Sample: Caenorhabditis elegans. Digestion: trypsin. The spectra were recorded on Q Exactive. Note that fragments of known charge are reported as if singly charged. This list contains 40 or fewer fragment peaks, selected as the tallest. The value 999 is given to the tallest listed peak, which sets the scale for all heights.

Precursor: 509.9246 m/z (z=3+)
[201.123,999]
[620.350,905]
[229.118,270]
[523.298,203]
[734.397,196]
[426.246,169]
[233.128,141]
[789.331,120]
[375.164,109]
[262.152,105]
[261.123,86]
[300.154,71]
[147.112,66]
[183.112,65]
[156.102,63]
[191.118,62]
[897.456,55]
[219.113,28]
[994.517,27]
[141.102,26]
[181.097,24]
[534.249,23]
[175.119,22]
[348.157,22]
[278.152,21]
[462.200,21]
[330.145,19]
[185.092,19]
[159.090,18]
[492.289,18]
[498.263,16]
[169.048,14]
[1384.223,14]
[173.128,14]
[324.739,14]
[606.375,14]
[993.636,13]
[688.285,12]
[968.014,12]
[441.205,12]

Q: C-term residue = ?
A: R, arginine.

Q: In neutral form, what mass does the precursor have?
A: Using (m/z − 1.00728) × 3, the mass is 1526.752 Da.

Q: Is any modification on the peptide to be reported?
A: No reportable modification.

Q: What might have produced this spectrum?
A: DIAFSPYNPPPGPR
Confidence in the match: confident

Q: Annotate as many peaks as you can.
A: 175.119 y1 | 185.092 internal-SP | 191.118 internal-AF-CO | 201.123 a2 | 219.113 internal-AF | 229.118 b2 | 233.128 internal-PY-CO | 261.123 internal-PY | 262.152 y5++ | 300.154 b3 | 330.145 internal-SPY-H2O | 348.157 internal-SPY | 375.164 internal-PYN | 426.246 y4 | 462.200 internal-SPYN | 523.298 y5 | 534.249 b5 | 620.350 y6 | 734.397 y7 | 897.456 y8 | 994.517 y9

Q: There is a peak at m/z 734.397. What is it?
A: m/z 734.397 represents y7, namely the last 7 residues (NPPPGPR), charge 1+.

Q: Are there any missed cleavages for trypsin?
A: No site was missed.